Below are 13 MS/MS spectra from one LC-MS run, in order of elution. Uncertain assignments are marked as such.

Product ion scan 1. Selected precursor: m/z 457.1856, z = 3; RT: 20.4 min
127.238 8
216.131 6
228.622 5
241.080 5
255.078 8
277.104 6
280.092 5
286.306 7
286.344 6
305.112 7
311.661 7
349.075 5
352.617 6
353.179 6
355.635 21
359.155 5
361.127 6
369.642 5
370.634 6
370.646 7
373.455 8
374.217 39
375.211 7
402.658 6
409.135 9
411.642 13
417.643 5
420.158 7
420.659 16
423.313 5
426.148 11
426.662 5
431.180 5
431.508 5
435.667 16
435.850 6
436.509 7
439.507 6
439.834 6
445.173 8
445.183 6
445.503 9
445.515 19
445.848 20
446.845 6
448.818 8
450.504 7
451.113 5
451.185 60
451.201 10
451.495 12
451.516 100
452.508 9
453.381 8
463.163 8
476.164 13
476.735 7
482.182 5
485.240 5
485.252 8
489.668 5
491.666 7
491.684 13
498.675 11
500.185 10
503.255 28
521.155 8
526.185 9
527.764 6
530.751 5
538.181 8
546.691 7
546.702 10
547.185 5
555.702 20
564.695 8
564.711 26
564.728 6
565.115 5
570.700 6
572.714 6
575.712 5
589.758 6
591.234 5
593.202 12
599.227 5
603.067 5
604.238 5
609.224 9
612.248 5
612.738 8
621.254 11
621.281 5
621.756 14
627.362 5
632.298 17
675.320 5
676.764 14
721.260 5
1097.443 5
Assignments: 374.217 y3 +AQR | 503.255 y4 +E | 632.298 y5 +E | 564.711 y9++ | 621.254 y10++ +L | 409.135 b3 +QLE(+37.95) | 538.181 b4 +E | 609.224 b5 +A | 485.252 y4-H2O | 555.702 y9-H2O++ | 612.248 y10-H2O++ | 612.738 y10-NH3++ | 521.155 b4-NH3 | 451.185 parent-H2O+++ | 451.516 parent-NH3+++ | 621.756 y10++ isotope
Sequence: QLEEAEEEAQR, carrying a calcium ion in place of two protons (+37.947 Da) at an undetermined site
P(correct): 90%
Close rivals: none in contention

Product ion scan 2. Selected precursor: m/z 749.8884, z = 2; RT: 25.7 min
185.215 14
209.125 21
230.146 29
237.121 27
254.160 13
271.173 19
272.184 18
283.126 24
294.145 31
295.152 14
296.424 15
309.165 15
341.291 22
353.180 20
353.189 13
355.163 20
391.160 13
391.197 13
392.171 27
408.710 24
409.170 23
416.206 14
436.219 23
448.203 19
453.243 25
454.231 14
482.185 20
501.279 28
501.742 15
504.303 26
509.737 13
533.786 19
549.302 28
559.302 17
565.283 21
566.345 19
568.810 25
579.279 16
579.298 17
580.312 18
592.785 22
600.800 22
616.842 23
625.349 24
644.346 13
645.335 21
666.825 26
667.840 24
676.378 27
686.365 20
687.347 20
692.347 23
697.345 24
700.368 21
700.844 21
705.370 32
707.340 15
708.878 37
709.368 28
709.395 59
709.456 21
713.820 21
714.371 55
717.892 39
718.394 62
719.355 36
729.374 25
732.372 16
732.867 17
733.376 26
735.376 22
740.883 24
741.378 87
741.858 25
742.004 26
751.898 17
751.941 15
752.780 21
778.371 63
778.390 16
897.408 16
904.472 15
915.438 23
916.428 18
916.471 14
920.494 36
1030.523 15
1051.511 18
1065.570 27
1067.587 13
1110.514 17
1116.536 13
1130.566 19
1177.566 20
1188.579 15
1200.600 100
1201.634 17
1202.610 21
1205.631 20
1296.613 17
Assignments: 294.145 y2 +M(+15.99)K | 409.170 y3 +D | 579.279 y5 +VA | 707.340 y6 +Q | 778.371 y7 +A | 915.438 y8 +H | 565.283 y10++ +TL | 1200.600 y11 +A | 600.800 y11++ | 920.494 b8 | 1205.631 b11 +VAD | 391.160 y3-H2O | 714.371 y7-CH4SO | 897.408 y8-H2O | 1065.570 y10-CH4SO | 353.180 b3-NH3 | 453.243 b4-H2O | 454.231 b4-NH3 | 501.279 b9-H2O++ | 1188.579 b11-NH3 | 667.840 b12-H2O++ | 271.173 a2 | 740.883 parent-H2O++ | 741.378 parent-NH3++
Sequence: (+57.02)-QIATLHAQVADM(+15.99)K
P(correct): 60%
Close rivals: another sequence or form, 40%

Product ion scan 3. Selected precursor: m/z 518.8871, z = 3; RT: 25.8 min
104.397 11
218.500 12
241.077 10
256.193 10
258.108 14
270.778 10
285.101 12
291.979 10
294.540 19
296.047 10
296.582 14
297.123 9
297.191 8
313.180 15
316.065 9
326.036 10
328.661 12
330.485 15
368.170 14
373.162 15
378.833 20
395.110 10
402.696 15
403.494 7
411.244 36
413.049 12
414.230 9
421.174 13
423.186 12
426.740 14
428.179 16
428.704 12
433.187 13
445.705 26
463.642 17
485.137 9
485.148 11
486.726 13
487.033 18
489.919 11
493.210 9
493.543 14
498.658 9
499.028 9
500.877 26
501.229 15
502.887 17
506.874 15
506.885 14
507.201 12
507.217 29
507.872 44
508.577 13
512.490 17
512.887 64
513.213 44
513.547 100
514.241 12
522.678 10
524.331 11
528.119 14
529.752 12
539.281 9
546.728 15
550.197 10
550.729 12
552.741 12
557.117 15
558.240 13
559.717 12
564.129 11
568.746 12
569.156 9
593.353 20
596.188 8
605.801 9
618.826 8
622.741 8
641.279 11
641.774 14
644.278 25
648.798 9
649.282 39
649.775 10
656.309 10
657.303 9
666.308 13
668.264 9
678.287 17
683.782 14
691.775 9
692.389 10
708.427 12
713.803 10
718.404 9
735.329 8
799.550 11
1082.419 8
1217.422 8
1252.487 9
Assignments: 411.244 y3 +VHR | 524.331 y4 +I | 708.427 y6 +PS | 426.740 y8++ +SG | 378.833 y10+++ +D(+37.95)E | 649.282 y11++ +Y | 433.187 y11+++ | 713.803 y12++ +E | 258.108 b2 +QE | 421.174 b3 +Y | 593.353 y5-H2O | 557.117 b4-NH3 | 512.887 parent-H2O+++ | 513.213 parent-NH3+++
Sequence: QEYDESGPSIVHR, carrying a calcium ion in place of two protons (+37.947 Da) at an undetermined site
P(correct): 90%
Close rivals: none in contention

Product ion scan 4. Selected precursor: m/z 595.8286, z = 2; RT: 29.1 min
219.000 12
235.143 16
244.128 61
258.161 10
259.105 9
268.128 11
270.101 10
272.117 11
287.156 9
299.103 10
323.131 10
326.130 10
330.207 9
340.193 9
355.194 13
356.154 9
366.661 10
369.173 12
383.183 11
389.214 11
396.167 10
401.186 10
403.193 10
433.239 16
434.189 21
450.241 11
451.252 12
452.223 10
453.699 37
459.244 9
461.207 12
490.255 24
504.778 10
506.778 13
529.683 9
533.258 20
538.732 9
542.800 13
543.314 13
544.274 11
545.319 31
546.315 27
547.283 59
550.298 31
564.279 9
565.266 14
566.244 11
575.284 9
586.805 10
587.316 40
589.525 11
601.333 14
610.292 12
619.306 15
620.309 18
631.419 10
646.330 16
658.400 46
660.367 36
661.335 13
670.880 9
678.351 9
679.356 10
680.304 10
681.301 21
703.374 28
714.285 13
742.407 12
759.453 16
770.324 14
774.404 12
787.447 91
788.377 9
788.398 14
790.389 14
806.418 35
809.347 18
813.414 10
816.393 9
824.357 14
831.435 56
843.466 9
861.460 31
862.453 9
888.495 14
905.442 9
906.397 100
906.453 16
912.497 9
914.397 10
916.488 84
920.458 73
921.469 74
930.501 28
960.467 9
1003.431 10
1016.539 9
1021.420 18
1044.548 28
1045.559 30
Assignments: none made
Sequence: none found

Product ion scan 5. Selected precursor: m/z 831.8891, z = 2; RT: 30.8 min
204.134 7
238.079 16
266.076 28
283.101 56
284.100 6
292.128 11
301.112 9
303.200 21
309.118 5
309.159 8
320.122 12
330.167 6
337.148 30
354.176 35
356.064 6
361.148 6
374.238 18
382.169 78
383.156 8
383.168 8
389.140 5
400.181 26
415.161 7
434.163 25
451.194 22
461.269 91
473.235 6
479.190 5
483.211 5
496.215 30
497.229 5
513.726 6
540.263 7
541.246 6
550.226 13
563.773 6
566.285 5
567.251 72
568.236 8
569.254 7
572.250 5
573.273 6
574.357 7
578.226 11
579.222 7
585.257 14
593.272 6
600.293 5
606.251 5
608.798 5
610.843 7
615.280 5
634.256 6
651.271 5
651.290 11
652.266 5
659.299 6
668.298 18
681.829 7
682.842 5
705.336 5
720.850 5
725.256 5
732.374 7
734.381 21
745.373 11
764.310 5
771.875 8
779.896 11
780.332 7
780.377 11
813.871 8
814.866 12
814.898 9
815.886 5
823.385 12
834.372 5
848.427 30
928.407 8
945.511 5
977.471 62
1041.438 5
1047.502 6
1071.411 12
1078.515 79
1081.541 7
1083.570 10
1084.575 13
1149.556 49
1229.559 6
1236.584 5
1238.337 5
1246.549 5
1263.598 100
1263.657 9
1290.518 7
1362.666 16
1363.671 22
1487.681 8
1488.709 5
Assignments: 204.134 y2 +GK | 303.200 y3 +V | 374.238 y4 +A | 461.269 y5 +S | 574.357 y6 +I | 734.381 y7 +C(+57.02) | 848.427 y8 +N | 977.471 y9 +E | 1078.515 y10 +T | 1149.556 y11 +A | 1263.598 y12 +N | 1362.666 y13 +V | 681.829 y13++ | 301.112 b2 +E(+57.02)N | 400.181 b3 +V | 585.257 b5 +NA | 566.285 y11-H2O++ | 1246.549 y12-NH3 | 283.101 b2-H2O | 382.169 b3-H2O | 383.156 b3-NH3 | 496.215 b4-H2O | 567.251 b5-H2O | 568.236 b5-NH3 | 668.298 b6-H2O | 1071.411 b9-H2O | 823.385 parent-NH3++ | 1363.671 y13 isotope
Sequence: E(+57.02)NVNATENC(+57.02)ISAVGK
P(correct): 50%
Close rivals: (+57.02)-ENVNATENC(+57.02)ISAVGK, 5%; another sequence or form, 45%
Positional isomers that this scan does not fully resolve.

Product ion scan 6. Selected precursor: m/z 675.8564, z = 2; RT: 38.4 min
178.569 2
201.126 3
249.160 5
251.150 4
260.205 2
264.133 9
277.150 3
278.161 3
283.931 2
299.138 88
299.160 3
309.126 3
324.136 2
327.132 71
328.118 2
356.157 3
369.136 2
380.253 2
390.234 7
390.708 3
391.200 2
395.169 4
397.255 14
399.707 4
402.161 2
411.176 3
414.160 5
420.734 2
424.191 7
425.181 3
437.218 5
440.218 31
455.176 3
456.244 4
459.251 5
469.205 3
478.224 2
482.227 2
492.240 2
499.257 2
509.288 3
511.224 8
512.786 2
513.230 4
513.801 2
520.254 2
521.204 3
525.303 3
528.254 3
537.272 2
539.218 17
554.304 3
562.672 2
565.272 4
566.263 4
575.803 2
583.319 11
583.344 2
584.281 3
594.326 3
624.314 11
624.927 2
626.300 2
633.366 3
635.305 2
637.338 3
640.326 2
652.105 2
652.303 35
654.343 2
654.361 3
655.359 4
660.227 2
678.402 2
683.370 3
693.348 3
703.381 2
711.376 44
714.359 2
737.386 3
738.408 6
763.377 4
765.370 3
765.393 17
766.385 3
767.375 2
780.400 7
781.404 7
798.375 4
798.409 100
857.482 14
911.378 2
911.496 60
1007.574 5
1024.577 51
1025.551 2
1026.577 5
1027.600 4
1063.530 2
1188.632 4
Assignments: 397.255 y3 +HLK | 583.319 y5 +GE | 654.361 y6 +A | 711.376 y7 +G | 798.409 y8 +S | 399.707 y8++ | 911.496 y9 +L | 456.244 y9++ | 1024.577 y10 +L | 512.786 y10++ | 594.326 y11++ +Y | 327.132 b2 +YY | 440.218 b3 +L | 640.326 b5 +LS | 637.338 y6-NH3 | 780.400 y8-H2O | 390.708 y8-H2O++ | 391.200 y8-NH3++ | 309.126 b2-H2O | 299.138 a2 | 251.150 int. HL | 395.169 int. AGEH
Sequence: YYLLSGAGEHLK
P(correct): 99%
Close rivals: none in contention

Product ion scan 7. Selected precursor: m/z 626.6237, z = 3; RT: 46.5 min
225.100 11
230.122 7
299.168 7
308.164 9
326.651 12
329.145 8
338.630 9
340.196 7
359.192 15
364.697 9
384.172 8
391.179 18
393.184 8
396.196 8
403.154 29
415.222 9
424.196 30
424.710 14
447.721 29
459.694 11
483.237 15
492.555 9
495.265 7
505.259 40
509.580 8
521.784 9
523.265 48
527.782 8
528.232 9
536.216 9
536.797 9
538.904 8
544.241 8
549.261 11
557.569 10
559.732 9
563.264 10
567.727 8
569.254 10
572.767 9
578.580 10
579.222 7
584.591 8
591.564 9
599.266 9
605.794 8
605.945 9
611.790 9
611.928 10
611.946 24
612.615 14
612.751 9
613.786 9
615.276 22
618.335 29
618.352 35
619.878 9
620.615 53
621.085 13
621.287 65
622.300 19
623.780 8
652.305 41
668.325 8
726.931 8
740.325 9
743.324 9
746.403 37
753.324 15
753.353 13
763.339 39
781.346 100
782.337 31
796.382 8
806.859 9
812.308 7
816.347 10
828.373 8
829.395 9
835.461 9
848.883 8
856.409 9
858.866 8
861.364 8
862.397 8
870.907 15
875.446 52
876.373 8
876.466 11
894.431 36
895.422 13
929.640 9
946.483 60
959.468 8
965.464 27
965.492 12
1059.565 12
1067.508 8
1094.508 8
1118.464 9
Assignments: 549.261 y9++ | 613.786 y10++ +E | 870.907 y15++ | 225.100 b2 +HS | 424.196 b4 +QA | 523.265 b5 +V | 652.305 b6 +E | 326.651 b6++ | 781.346 b7 +E | 391.179 b7++ | 894.431 b8 +L | 447.721 b8++ | 965.464 b9 +A | 483.237 b9++ | 1094.508 b10 +E | 611.790 b11++ +Q | 668.325 b12++ +L | 359.192 y3-NH3 | 384.172 y6-NH3++ | 862.397 y15-NH3++ | 505.259 b5-H2O | 763.339 b7-H2O | 743.324 b13-NH3++ | 806.859 b14-H2O++ | 495.265 a5 | 753.353 a7 | 620.615 parent-H2O+++ | 329.145 int. AEQ
Sequence: HSQAVEELAEQLEQTK with a calcium ion in place of two protons (+37.947 Da) (unlocalised)
P(correct): 90%
Close rivals: none in contention

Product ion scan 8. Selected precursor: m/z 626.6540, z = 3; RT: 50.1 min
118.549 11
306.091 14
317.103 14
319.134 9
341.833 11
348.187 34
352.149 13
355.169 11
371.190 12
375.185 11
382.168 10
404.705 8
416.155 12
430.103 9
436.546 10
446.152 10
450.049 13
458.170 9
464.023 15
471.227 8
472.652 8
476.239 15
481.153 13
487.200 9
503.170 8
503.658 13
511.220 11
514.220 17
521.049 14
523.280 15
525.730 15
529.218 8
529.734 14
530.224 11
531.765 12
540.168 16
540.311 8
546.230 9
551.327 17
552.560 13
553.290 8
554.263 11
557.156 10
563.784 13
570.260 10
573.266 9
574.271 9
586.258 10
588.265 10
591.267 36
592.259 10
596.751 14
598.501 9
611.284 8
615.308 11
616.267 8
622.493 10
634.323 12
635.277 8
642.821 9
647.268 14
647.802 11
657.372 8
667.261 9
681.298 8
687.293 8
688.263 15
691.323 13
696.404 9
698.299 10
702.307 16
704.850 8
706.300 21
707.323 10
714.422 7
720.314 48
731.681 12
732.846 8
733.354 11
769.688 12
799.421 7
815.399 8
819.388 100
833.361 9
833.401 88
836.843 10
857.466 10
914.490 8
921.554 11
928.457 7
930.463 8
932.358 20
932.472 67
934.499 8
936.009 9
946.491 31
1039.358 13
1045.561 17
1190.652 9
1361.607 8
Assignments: 348.187 y3 +NSK | 476.239 y4 +Q | 720.314 y6 +ED | 833.401 y7 +L | 946.491 y8 +L | 591.267 b4 | 706.300 b5 +D | 819.388 b6 +L | 932.472 b7 +L | 1045.561 b8 +L | 523.280 b8++ | 702.307 y6-H2O | 352.149 y6-NH3++ | 815.399 y7-H2O | 928.457 y8-H2O | 573.266 b4-H2O
Sequence: KFEE(+57.02)DLLLLEDQNSK
P(correct): 20%
Close rivals: KFE(+57.02)EDLLLLEDQNSK, 15%; (+57.02)-KFEEDLLLLEDQNSK, 10%; KFEED(+57.02)LLLLEDQNSK, 10%; another sequence or form, 45%
Positional isomers that this scan does not fully resolve.

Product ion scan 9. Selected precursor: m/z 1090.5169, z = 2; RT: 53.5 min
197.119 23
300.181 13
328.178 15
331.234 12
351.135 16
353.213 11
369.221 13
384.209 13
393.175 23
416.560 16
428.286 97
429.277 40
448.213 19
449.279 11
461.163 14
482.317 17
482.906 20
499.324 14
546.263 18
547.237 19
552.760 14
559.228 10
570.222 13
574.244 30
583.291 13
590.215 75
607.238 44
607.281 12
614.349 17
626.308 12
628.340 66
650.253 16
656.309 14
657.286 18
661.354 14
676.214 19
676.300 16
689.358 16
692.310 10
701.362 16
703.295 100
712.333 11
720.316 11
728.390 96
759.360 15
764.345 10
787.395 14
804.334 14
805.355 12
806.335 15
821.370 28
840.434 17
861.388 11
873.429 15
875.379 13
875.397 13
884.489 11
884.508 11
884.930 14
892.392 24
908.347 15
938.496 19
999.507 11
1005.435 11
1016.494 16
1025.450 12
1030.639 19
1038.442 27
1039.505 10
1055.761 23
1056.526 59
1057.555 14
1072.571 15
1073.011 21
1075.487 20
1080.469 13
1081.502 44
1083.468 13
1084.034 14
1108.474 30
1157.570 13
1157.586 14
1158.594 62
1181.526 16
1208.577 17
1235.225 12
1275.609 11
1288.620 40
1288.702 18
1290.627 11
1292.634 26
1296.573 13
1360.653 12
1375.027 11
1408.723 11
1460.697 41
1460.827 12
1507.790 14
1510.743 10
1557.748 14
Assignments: 331.234 y3 +ALK | 428.286 y4 +P | 499.324 y5 +A | 614.349 y6 +D | 728.390 y7 +N | 884.489 y9 +GV | 999.507 y10 +D | 1056.526 y11 +G | 1157.586 y12 +T | 1288.620 y13 +M | 1460.697 y15 +TA | 787.395 y16++ +I | 607.238 b5 | 720.316 b6 +I | 821.370 b7 +T | 892.392 b8 +A | 1181.526 b11 +MTG | 1039.505 y11-NH3 | 461.163 b4-NH3 | 590.215 b5-NH3 | 703.295 b6-NH3 | 804.334 b7-NH3 | 875.379 b8-NH3 | 1005.435 b9-H2O | 1081.502 parent-H2O++
Sequence: QSFDEITAMTGDGVNDAPALK
P(correct): 99%
Close rivals: none in contention

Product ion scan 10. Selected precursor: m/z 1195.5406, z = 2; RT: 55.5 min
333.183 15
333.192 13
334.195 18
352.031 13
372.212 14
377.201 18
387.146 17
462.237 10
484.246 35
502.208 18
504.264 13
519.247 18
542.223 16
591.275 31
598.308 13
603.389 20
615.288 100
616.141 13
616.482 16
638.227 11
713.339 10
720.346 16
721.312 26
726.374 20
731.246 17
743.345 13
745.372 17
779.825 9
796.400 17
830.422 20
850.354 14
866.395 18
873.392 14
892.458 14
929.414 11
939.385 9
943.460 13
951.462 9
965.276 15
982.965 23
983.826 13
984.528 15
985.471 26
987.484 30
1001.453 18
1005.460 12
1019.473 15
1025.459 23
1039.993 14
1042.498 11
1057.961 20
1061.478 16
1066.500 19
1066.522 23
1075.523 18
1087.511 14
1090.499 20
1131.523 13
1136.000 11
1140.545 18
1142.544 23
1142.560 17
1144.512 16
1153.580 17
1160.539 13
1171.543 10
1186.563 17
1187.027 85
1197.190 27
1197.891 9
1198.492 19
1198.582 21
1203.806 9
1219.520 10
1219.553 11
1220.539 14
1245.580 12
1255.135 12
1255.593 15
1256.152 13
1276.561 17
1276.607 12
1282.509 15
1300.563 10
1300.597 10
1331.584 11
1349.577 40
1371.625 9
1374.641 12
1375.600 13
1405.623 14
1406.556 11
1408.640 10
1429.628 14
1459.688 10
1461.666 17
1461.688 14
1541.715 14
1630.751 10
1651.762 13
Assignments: 333.192 y3 +SAR | 462.237 y4 +E | 591.275 y5 +E | 1090.499 y9 | 1219.553 y10 +E | 1461.666 y12 +LE | 502.208 b4 | 615.288 b5 +I | 743.345 b6 +Q | 929.414 b7 +E(+57.02) | 1042.498 b8 +L | 1171.543 b9 +E | 1300.597 b10 +E | 1541.715 b12 +QL | 1331.584 y11-NH3 | 1025.459 b8-NH3 | 1187.027 parent-NH3++
Sequence: MQQNIQE(+57.02)LEEQLEEEESAR
P(correct): 75%
Close rivals: another sequence or form, 25%

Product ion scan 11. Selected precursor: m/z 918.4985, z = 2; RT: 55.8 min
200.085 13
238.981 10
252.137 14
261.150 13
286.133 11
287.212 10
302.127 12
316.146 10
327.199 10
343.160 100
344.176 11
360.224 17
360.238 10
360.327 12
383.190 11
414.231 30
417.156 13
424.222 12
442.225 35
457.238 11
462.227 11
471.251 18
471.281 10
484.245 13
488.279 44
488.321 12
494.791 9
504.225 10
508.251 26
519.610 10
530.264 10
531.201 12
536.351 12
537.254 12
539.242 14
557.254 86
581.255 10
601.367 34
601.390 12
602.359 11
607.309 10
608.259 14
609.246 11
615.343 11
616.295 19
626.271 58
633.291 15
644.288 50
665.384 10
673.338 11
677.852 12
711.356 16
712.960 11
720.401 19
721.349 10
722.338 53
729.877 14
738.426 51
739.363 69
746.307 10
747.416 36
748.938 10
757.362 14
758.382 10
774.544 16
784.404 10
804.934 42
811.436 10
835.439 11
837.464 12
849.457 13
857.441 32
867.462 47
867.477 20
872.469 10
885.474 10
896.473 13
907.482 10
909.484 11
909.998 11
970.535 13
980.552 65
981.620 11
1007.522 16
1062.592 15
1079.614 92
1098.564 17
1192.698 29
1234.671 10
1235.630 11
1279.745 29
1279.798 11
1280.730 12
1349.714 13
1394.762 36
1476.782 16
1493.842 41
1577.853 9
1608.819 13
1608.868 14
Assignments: 360.224 y3 +VNK | 488.279 y4 +Q | 601.367 y5 +I | 738.426 y6 +H | 867.462 y7 +E | 980.552 y8 +I | 1079.614 y9 +V | 1192.698 y10 +L | 1279.745 y11 +S | 1394.762 y12 +D | 1493.842 y13 +V | 747.416 y13++ | 1608.868 y14 +D | 804.934 y14++ | 343.160 b3 +(+57.02)-GLD | 442.225 b4 +V | 557.254 b5 +D | 644.288 b6 +S | 757.362 b7 +L | 1098.564 b10 +VIE | 1235.630 b11 +H | 1476.782 b13 +IQ | 471.251 y4-NH3 | 849.457 y7-H2O | 1062.592 y9-NH3 | 424.222 b4-H2O | 539.242 b5-H2O | 626.271 b6-H2O | 739.363 b7-H2O | 729.877 b13-H2O++ | 414.231 a4 | 616.295 a6 | 909.484 parent-H2O++ | 909.998 parent-NH3++ | 508.251 int. EHIQ
Sequence: (+57.02)-GLDVDSLVIEHIQVNK
P(correct): 75%
Close rivals: another sequence or form, 25%

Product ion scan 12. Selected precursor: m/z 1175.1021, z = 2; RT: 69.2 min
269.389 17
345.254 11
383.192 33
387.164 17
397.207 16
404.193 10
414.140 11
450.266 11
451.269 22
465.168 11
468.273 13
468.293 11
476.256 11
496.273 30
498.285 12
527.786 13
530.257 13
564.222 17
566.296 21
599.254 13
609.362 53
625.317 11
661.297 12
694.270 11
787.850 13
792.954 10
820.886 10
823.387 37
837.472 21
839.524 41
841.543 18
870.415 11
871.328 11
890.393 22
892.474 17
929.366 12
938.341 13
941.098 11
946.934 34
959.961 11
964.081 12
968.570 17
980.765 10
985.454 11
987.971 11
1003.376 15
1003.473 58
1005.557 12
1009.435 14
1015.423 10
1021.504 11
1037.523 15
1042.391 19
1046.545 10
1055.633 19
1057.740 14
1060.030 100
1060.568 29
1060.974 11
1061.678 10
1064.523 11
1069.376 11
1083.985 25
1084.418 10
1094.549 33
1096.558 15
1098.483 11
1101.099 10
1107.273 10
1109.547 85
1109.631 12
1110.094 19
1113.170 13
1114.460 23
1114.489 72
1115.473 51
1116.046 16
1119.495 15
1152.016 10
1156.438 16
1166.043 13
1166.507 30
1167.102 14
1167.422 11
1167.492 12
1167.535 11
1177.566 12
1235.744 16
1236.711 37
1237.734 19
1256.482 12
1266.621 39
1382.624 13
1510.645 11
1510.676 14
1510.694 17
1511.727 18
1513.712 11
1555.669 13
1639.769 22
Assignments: 839.524 y8 | 968.570 y9 +E | 1235.744 y12 +PGL | 985.454 b9 | 1114.489 b10 +E | 1510.676 b14 | 890.393 b17++ +PGD | 946.934 b18++ +I | 1003.473 b19++ +I | 1060.030 b20++ +I | 1109.547 b21++ +V | 383.192 int. PGDI | 397.207 int. EPGL | 496.273 int. PGDII | 609.362 int. PGDIII
Sequence: ITFHGEGDQEPGLEPGDIIIVL
P(correct): 90%
Close rivals: none in contention

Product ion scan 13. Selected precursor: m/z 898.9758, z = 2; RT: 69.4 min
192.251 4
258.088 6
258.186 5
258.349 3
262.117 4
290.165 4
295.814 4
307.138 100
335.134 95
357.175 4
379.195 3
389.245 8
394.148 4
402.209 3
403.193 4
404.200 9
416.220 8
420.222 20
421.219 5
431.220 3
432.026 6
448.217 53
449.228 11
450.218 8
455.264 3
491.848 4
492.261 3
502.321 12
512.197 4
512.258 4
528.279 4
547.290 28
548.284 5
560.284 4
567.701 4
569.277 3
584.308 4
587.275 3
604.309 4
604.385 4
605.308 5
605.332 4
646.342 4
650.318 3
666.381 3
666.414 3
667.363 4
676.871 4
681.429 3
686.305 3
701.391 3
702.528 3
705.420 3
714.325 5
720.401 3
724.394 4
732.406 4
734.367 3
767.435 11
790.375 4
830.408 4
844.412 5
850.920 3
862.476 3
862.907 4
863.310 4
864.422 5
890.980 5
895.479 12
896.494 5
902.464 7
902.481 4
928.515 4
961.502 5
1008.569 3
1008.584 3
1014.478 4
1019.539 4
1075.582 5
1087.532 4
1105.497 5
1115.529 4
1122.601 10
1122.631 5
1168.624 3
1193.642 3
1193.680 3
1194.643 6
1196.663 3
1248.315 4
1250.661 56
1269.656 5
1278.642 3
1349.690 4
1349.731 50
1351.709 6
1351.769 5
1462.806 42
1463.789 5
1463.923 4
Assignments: 389.245 y3 +LEK | 502.321 y4 +L | 895.479 y7 +ETY | 1008.569 y8 +I | 1122.601 y9 +N | 1193.642 y10 +A | 1250.661 y11 +G | 1349.731 y12 +V | 1462.806 y13 +I | 335.134 b3 +NGY | 448.217 b4 +I | 547.290 b5 +V | 604.309 b6 +G | 902.481 b9 +ANI | 587.275 b6-NH3 | 1014.478 b10-NH3 | 1115.529 b11-NH3 | 307.138 a3 | 420.222 a4 | 357.175 int. NIE
Sequence: NGYIVGANIETYLLEK
P(correct): 99%
Close rivals: none in contention

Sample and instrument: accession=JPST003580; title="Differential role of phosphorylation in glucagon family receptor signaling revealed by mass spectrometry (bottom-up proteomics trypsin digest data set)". The biological source of the sample is Homo sapiens. Sample conditions: strain: FreeStyle 293-F; material: cells; treatment: glucagon (1-29); dose: 1 µM; time: 10 min. The proteins had been digested by trypsin.